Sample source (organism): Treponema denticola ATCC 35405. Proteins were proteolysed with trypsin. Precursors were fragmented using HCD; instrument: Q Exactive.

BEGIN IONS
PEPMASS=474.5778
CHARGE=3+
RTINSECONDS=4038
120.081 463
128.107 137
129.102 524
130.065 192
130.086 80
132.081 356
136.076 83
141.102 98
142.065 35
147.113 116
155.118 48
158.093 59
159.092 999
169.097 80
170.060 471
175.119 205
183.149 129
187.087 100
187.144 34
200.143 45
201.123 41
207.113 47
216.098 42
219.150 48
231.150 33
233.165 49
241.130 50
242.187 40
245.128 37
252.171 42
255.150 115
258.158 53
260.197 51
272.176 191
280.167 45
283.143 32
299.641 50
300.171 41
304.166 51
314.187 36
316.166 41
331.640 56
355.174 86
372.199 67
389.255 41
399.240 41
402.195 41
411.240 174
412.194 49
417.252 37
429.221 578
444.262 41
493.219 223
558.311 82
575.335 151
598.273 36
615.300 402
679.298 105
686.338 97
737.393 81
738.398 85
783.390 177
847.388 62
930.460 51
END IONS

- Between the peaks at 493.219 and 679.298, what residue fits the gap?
  Difference 186.079, in line with tryptophan (W) (residue mass 186.079).

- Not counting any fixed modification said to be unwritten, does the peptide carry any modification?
  Yes; oxidation on M10.

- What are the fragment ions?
  120.081: immonium F, 158.093: y1-NH3, 159.092: immonium W, 175.119: y1, 258.158: y2-CH4SO, 272.176: a2, 300.171: b2, 316.166: FPA internal, 331.640: y5-NH3++, 355.174: PAW internal, 372.199: y3-CH4SO, 389.255: IKF internal, 411.240: b3-NH3, 429.221: y4-CH4SO, 444.262: KFPA internal, 493.219: y4, 558.311: b4-NH3, 575.335: b4, 615.300: b10-H2O++, 679.298: y5, 686.338: y6-CH4SO, 783.390: y7-CH4SO, 847.388: y7, 930.460: y8-CH4SO

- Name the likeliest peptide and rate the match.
  WIKFPAWGNM(+15.99)R
Confidence: 0.99
Other candidates: none

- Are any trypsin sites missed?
  No cut occurred after K3, so the count is 1.

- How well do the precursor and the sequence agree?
  The theoretical m/z is 474.5764, which gives an error of +2.9 ppm.